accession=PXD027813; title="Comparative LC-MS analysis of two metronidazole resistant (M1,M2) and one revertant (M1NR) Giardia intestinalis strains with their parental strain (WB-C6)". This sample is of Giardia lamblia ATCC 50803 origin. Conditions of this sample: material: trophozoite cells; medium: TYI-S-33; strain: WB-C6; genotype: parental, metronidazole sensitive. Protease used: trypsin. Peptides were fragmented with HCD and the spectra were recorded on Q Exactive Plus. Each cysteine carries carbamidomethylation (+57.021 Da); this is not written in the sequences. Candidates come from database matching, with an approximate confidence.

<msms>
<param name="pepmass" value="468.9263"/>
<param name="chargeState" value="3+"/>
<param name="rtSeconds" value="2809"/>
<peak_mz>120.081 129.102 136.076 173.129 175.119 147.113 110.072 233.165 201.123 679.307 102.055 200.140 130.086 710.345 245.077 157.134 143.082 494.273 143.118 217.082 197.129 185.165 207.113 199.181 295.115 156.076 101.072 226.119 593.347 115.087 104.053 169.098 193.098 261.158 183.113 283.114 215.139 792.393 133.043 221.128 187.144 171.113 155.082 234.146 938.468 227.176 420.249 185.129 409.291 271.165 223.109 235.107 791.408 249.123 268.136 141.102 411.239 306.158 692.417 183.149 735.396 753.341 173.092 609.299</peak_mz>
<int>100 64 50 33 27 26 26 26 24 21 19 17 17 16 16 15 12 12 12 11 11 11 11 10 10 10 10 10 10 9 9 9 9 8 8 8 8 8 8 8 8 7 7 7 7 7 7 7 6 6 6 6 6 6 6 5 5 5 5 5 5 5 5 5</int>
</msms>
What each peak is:
y1	147.11
y2	234.15
y4	420.25
y7	791.41
y8	938.47
y1-H2O	129.10
y1-NH3	130.09
b2-NH3	169.10
int. GPA	226.12
immonium H	110.07
immonium F	120.08
Possible identities:
1. KGPALFSFHSVSK [0.90]
Monoisotopic mass: 1403.7561 Da; Share of listed intensity explained: 32%; Cleavages seen: 5 of 12; Source protein: Alanine aminotransferase (GL50803_0012150, A8BW60); Protein's organism: Giardia intestinalis; Measured neutral mass: 1403.757 Da